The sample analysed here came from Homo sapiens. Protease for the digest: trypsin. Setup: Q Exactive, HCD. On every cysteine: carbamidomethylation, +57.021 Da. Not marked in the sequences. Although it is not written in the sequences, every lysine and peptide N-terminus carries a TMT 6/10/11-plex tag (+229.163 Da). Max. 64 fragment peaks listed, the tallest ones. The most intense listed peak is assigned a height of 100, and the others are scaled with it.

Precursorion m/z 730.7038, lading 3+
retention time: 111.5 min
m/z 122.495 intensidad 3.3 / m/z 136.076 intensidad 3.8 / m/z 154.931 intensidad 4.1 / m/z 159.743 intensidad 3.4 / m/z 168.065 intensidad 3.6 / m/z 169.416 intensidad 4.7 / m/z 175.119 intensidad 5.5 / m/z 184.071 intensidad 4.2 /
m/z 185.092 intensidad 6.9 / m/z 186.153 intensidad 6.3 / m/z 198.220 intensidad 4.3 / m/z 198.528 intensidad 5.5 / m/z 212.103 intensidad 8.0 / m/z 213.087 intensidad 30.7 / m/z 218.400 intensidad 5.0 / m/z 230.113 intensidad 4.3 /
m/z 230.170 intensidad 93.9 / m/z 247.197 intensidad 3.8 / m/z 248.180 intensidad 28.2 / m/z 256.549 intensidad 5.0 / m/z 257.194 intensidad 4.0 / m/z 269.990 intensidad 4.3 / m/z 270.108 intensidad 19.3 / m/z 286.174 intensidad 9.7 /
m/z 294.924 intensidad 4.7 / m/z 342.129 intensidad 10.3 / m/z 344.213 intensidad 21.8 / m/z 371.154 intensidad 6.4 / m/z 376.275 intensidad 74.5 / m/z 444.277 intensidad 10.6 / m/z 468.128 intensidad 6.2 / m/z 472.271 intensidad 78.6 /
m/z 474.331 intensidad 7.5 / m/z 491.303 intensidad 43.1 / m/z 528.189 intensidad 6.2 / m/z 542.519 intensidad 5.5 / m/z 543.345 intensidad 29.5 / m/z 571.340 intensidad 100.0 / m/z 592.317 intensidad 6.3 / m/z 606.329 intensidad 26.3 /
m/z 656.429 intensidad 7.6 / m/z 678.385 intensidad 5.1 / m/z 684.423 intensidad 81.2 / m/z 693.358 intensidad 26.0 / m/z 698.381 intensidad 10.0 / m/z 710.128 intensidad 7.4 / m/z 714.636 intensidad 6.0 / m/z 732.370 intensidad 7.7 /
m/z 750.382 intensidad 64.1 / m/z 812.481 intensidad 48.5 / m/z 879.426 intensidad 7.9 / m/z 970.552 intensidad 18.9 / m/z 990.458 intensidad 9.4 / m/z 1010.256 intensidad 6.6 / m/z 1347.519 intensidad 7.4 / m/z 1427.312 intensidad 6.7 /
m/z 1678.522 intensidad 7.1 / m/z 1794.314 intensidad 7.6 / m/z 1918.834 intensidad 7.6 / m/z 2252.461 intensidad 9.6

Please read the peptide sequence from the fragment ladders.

The 3+ precursor at m/z 730.7038 corresponds to a neutral mass of 2189.090 Da.

Series: y; read from: C-terminus; start: water plus a proton (19.018):
y1 376.275: +357.257 = K(+229.16)
y2 491.303: +115.028 = D
y3 606.329: +115.026 = D
y4 693.358: +87.029 = S
y5 750.382: +57.024 = G
y6 879.426: +129.044 = E
Delta (MH+ - last y): 1310.67 = residues left unassigned

Series: b; read from: N-terminus; start: a proton (1.007):
b1 344.213: +343.206 = N with the terminal +229.16
b2 472.271: +128.058 = Q
b3 571.340: +99.069 = V
b4 684.423: +113.083 = L/I
b5 812.481: +128.058 = Q
b7 970.552: +158.071 = maybe A + S, or G + T; order not shown

Joining the ladders at b 970.552 and y 879.426: 341.13 = residues left unassigned

These steps get as far as NQVLQ{158.071}{341.13}EGSDDK, leaving the gaps open. Each L may be isoleucine.

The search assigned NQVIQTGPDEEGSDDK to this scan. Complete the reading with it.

158.071: TG, 158.069 by calculation
341.13: PDE, 341.122 by calculation
The whole peptide comes to 2189.085 Da, against 2189.090 measured.

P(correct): 99%
Annotated peaks: y1 at 376.275, y2 at 491.303, y3 at 606.329, y4 at 693.358, y5 at 750.382, y6 at 879.426, b1 at 344.213, b2 at 472.271, b3 at 571.340, b4 at 684.423, b5 at 812.481, b7 at 970.552, y5-H2O at 732.370, y7-H2O at 990.458, a2 at 444.277, a3 at 543.345, a4 at 656.429, internal PD-CO at 185.092, internal QT-H2O at 212.103, internal PD at 213.087, internal QT at 230.113, internal GPD at 270.108, internal PDE at 342.129, internal TGPD at 371.154, cleaved tag at 230.170